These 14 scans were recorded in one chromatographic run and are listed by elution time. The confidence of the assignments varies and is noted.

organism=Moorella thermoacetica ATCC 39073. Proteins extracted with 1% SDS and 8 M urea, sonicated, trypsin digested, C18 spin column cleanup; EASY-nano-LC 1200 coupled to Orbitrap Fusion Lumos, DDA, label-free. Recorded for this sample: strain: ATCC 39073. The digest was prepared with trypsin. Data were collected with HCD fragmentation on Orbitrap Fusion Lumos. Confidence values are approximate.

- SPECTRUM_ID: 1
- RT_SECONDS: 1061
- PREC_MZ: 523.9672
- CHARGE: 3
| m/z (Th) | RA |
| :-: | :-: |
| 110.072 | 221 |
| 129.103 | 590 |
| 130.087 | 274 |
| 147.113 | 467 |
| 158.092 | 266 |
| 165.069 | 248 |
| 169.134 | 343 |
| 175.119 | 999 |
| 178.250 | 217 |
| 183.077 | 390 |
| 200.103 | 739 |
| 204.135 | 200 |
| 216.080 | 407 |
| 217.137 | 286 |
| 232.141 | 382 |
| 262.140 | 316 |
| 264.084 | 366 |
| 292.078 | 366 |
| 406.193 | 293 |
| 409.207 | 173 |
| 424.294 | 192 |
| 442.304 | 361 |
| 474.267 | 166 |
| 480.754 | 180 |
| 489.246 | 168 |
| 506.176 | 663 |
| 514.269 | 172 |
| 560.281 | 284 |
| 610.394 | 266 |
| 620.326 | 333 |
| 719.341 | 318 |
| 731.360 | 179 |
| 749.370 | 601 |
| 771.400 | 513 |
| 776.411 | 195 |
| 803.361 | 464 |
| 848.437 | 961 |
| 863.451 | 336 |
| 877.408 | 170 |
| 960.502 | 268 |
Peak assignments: 129.10 y1-H2O, 147.11 y1, 442.30 b4, 863.45 y8, 130.09 y1-NH3, 960.50 y9, 610.39 b6, 776.41 y7, 424.29 b4-H2O, 480.75 y9++
Sequences that fit:
1) KVITPAPSETQATVK, fairly high, 90%

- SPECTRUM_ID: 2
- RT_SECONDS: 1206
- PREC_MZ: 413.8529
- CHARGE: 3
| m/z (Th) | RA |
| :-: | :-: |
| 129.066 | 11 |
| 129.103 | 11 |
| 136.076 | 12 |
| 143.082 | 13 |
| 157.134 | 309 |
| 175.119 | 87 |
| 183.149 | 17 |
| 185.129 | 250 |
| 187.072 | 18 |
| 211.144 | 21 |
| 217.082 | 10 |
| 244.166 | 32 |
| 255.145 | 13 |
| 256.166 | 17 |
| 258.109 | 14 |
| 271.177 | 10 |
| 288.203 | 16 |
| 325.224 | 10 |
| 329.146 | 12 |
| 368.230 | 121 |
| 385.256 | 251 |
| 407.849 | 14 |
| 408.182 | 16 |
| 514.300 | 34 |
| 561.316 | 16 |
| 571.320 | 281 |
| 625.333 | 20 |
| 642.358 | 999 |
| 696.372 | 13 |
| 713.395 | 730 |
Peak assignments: 175.12 y1, 288.20 y2, 408.18 precursor-NH3+++, 407.85 precursor-H2O+++, 136.08 immonium Y, 271.18 y2-NH3
Sequences that fit:
1) ELYQQHDIR plus a calcium ion in place of two protons (+37.947 Da), site not determined, very low, 30%

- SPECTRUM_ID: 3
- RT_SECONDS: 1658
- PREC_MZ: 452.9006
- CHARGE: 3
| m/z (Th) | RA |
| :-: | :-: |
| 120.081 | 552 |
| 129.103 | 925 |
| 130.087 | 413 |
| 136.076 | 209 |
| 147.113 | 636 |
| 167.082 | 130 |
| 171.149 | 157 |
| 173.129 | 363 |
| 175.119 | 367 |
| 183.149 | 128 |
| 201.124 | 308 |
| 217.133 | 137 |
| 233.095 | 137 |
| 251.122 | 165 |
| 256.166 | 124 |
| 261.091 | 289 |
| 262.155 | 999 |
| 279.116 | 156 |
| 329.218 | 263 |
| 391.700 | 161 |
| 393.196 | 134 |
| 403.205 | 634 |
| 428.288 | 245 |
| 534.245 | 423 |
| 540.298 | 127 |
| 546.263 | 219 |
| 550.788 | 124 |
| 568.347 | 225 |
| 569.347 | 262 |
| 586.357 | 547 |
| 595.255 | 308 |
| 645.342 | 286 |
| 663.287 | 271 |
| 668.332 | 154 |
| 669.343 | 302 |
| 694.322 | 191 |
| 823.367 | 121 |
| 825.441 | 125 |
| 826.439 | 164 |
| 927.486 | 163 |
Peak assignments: 120.08 immonium F, 175.12 y1, 645.34 y5, 546.26 y4, 694.32 b7-NH3, 391.70 y6++
Sequences that fit:
1) AGQLGFHVQQDR isolated at M+1, medium, 75%

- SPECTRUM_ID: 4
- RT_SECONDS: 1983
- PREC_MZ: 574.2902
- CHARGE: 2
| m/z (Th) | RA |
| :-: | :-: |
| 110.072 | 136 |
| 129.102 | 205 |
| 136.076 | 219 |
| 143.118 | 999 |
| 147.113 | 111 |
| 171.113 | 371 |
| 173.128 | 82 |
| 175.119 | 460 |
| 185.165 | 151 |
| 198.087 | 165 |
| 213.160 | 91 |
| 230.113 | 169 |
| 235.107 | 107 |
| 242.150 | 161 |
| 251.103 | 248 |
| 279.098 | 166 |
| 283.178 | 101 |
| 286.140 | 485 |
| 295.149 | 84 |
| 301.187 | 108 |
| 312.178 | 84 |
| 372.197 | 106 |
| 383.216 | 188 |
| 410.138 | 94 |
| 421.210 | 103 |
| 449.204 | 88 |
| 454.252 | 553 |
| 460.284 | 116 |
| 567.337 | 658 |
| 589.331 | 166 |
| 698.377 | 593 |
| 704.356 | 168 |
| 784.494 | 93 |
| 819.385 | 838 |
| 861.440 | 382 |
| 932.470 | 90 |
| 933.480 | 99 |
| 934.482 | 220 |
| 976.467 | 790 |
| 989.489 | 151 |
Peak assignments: 143.12 a2, 976.47 y8, 567.34 y5, 698.38 y6, 454.25 y4, 286.14 b3, 175.12 y1, 861.44 y7, 171.11 b2, 251.10 int DY-CO, 136.08 immonium Y, 383.22 y3, 279.10 int DY, 110.07 immonium H, 421.21 a4, 410.14 int DYM, 449.20 b4, 295.15 y2-NH3, 312.18 y2
Sequences that fit:
1) AVDYMIAAHR isolated at M+1, high, 99%

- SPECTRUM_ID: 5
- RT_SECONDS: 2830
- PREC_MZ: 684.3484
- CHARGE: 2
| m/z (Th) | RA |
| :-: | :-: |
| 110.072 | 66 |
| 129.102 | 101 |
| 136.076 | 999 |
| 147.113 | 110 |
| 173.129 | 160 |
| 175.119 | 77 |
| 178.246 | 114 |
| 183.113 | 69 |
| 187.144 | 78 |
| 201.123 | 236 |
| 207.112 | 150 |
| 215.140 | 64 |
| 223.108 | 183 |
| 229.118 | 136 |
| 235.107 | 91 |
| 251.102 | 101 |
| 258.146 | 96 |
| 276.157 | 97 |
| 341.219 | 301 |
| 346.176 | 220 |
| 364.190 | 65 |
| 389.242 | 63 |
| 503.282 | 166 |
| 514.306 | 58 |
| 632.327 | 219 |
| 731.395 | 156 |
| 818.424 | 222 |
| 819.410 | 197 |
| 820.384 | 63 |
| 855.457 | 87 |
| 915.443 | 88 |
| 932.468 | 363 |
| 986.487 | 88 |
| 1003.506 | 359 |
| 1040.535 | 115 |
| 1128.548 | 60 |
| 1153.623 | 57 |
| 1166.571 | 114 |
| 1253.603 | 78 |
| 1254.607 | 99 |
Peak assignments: 136.08 immonium Y, 932.47 y8, 1003.51 y9, 201.12 b2, 818.42 y7, 346.18 b3-H2O, 632.33 y5, 223.11 int SY-CO, 503.28 y4, 173.13 a2, 731.40 y6, 207.11 int YA-CO, 229.12 int VE, 1166.57 y10, 147.11 y1, 129.10 y1-H2O, 251.10 int SY, 1254.61 y11 M+1, 276.16 y2, 258.15 y2-H2O, 235.11 int YA, 986.49 y9-NH3, 915.44 y8-NH3, 1253.60 y11, 183.11 b2-H2O, 364.19 b3, 389.24 y3
Sequences that fit:
1) LSYANSVENIEK isolated at M+1, high, 99%

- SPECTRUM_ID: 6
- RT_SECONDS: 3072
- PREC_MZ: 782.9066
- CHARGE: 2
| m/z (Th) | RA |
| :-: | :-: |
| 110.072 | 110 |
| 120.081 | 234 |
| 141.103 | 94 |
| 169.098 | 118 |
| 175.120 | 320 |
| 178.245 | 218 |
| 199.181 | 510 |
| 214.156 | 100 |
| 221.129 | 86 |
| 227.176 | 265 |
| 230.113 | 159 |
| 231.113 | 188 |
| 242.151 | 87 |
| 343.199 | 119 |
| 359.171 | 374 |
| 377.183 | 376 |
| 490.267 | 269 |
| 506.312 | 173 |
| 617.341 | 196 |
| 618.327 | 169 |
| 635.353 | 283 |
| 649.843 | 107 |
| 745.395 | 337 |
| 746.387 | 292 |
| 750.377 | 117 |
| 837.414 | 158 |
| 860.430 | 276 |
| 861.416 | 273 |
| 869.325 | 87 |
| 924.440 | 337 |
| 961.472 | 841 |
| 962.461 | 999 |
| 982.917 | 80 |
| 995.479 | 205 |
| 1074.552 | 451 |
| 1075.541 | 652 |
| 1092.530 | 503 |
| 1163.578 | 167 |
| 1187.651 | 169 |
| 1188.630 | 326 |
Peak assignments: 962.46 y9, 1075.54 y10, 199.18 int LI-CO, 377.18 b3, 359.17 b3-H2O, 1188.63 y11, 175.12 y1, 746.39 y7, 861.42 y8, 490.27 b4, 227.18 int LI, 120.08 immonium F, 617.34 y6, 231.11 b2-H2O, 230.11 int TQ, 343.20 int TQL, 649.84 y12-H2O++, 214.16 int QL-CO, 242.15 int QL, 221.13 a2
Sequences that fit:
1) FTQLITDQ(+0.98)GGQVTR, low, 50%
2) FTQLITDQGGQ(+0.98)VTR, very low, 25%
3) FTQLITDQGGQVTR isolated at M+1, very low, 15%

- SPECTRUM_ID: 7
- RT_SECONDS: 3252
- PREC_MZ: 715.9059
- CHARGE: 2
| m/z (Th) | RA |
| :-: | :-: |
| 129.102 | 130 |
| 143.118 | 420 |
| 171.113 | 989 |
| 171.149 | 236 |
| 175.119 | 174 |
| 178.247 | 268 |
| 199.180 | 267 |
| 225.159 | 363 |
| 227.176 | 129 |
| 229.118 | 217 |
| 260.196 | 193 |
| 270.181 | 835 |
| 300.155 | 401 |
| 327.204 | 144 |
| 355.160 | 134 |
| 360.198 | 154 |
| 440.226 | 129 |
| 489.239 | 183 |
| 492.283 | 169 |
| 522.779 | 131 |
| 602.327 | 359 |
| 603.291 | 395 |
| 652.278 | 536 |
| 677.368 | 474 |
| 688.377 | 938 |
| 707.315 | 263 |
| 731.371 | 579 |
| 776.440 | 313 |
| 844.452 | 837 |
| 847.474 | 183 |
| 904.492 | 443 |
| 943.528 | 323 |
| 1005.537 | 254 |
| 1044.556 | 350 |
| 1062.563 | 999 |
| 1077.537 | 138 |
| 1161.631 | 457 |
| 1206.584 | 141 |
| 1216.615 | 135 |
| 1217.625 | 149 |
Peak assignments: 1062.56 y11, 171.11 b2, 270.18 b3, 677.37 y6, 1161.63 y12, 904.49 y9, 143.12 a2, 602.33 y5-H2O, 1044.56 y11-H2O, 776.44 y7, 1005.54 y10, 260.20 y2, 847.47 y8, 492.28 y4, 327.20 int AVVG, 522.78 y11-H2O++, 129.10 y1-H2O
Sequences that fit:
1) VAVVGTGAVGQTMLK, high, 99%

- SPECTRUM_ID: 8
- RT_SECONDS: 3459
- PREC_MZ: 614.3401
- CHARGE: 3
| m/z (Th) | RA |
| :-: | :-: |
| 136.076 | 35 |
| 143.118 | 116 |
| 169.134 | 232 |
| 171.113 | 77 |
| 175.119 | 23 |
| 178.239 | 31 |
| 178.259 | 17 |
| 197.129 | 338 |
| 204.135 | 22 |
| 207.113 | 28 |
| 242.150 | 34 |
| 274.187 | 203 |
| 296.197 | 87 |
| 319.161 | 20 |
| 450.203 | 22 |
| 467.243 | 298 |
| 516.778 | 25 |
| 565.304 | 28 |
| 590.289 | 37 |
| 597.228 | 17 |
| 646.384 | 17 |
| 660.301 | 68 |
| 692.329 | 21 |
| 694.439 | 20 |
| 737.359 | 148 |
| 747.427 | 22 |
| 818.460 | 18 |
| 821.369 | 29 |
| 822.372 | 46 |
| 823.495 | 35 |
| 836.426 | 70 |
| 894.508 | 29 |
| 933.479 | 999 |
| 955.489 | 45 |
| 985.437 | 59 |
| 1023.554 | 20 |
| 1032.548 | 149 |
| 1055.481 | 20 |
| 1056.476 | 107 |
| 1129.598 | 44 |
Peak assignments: 894.51 b8, 747.43 y7, 1023.55 b9, 818.46 y8, 646.38 y6
Sequences that fit:
1) VIRPDLEAEATTAVVEK, fairly high, 85%

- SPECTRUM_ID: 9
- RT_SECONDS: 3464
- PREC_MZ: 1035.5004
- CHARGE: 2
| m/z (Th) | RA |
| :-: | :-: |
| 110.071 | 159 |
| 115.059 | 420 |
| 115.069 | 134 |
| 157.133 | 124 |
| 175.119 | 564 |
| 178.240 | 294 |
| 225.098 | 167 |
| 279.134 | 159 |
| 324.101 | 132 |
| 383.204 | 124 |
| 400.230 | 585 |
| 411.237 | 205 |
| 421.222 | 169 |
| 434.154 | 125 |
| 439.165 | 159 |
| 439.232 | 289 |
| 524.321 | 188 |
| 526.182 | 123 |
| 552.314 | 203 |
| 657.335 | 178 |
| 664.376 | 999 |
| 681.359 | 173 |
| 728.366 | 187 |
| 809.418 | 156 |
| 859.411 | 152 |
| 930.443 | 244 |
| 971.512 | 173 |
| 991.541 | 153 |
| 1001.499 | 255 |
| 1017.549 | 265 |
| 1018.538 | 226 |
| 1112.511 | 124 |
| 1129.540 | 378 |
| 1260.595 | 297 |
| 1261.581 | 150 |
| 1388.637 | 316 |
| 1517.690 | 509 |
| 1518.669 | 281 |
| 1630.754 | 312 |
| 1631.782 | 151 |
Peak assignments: 400.23 y4, 175.12 y1, 1517.69 y15, 1129.54 y12, 1388.64 y14, 1630.75 y16, 1260.60 y13, 439.23 b4, 1001.50 y11, 930.44 y10, 411.24 a4, 552.31 b5, 524.32 a5, 728.37 y8, 657.34 y7, 681.36 b6, 421.22 b4-H2O, 225.10 int SH, 110.07 immonium H, 809.42 b7, 859.41 y9, 383.20 y4-NH3, 1112.51 y12-NH3
Sequences that fit:
1) LTSHLEQMQAAMAGAEPAGR isolated at M+1, high, 99%

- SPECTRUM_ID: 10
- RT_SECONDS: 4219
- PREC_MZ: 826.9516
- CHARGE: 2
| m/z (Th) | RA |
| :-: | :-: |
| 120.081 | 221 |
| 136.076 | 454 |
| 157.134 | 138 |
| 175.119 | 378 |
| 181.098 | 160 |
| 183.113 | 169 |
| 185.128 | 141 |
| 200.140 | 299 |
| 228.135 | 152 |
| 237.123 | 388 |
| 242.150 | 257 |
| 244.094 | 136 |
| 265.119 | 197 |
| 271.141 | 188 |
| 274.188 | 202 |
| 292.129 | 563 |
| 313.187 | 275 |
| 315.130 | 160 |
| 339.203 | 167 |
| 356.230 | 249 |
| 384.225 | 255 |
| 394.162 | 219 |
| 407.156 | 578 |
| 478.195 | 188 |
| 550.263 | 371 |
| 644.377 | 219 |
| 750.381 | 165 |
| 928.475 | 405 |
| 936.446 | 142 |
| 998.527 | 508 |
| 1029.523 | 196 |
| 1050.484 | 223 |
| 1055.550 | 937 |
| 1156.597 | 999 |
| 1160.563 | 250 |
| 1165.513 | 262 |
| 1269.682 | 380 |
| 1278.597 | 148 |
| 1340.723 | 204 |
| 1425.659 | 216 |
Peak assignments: 1156.60 y11, 1055.55 y10, 998.53 y9, 1269.68 y12, 175.12 y1, 313.19 b4, 242.15 b3, 384.23 b5, 356.23 a5, 644.38 y6, 1340.72 y13, 274.19 y2, 315.13 int QEG
Sequences that fit:
1) AGIAALTGPQEGLAEVR, high, 99%

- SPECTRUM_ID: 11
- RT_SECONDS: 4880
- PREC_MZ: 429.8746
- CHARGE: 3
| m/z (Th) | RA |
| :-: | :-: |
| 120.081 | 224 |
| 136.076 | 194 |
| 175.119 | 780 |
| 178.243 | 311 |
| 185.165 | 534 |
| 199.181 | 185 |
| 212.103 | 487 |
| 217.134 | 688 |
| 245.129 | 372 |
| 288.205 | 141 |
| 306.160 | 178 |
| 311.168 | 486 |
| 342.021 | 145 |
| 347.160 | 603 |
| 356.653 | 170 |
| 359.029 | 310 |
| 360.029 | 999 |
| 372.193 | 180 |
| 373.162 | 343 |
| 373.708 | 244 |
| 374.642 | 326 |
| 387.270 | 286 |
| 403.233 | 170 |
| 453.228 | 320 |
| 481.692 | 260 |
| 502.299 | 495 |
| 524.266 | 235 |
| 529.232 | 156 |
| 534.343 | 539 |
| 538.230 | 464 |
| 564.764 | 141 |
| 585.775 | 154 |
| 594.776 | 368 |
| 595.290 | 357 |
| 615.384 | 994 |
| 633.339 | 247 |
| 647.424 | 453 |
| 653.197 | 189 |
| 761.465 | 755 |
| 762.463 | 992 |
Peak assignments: 175.12 y1, 185.17 a2, 538.23 y9++, 594.78 y10++, 374.64 y6++, 453.23 y3, 481.69 y8++, 524.27 y4, 120.08 immonium F, 306.16 y2, 529.23 y9-H2O++, 585.78 y10-H2O++
Sequences that fit:
1) VLIVDDAAFMR with a calcium ion in place of two protons (+37.947 Da) (unlocalised), fairly high, 90%

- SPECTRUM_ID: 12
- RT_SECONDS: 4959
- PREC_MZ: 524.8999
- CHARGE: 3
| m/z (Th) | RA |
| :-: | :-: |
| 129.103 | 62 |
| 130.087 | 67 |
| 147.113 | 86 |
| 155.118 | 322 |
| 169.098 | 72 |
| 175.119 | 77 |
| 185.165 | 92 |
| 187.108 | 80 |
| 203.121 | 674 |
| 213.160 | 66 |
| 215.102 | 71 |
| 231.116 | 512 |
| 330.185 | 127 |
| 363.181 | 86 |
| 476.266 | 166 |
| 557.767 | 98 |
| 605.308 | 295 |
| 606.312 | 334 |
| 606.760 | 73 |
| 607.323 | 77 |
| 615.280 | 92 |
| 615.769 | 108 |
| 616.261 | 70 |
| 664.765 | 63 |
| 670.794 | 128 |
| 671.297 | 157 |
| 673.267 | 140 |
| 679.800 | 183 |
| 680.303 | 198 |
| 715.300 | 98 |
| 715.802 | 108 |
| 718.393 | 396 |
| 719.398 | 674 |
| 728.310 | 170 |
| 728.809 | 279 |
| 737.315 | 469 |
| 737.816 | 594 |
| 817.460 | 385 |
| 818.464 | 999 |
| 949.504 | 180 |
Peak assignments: no ion series assigned
Sequences that fit: unidentified

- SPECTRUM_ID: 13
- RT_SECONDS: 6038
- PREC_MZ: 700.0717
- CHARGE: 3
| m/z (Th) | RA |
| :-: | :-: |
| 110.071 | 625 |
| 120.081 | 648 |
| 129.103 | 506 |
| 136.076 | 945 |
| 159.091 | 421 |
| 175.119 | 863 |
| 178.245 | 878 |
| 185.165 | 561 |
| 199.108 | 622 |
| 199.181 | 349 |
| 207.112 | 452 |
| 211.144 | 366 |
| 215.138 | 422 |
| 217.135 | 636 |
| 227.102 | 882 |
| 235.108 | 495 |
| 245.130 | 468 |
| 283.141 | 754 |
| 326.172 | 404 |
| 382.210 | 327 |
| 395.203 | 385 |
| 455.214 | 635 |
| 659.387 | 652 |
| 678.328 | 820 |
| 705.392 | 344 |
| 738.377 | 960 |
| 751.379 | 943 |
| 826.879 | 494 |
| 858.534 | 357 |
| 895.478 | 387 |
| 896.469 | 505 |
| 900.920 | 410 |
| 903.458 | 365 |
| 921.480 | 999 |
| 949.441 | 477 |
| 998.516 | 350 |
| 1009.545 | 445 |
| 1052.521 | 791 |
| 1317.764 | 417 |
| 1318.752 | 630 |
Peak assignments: 175.12 y1, 659.39 y11++, 110.07 immonium H, 185.17 a2, 1317.76 y11, 895.48 y7
Sequences that fit:
1) VLPEVEIPLVIHVNELQR isolated at M+1, very low, 35%
2) VLPEVEIPLVIHVN(+0.98)ELQR, very low, 10%
3) VLPEVEIPLVIHVNELQ(+0.98)R, very low, 5%

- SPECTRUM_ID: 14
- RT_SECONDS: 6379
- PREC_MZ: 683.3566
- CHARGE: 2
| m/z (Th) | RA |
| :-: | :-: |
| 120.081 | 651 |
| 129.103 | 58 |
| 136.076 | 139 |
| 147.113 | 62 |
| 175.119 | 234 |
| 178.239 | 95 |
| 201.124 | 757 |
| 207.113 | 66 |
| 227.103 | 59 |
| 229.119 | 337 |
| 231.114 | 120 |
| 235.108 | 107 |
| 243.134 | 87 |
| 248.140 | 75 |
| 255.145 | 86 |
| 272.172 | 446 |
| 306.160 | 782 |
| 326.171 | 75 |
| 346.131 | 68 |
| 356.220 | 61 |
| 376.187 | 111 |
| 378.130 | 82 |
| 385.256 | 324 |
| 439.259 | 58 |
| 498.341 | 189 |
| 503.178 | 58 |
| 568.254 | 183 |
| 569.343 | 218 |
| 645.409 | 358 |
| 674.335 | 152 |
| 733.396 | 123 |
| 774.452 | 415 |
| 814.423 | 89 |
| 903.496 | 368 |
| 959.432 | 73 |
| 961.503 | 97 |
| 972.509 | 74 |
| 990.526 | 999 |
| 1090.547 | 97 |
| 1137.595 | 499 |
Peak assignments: 990.53 y8, 201.12 a2, 120.08 immonium F, 1137.60 y9, 272.17 y2, 774.45 y6, 903.50 y7, 645.41 y5, 229.12 b2, 385.26 y3, 175.12 y1, 498.34 y4, 376.19 b3, 235.11 int FS, 255.15 y2-NH3, 972.51 y8-H2O, 207.11 int FS-CO
Sequences that fit:
1) DLFSEEFLLPR, high, 99%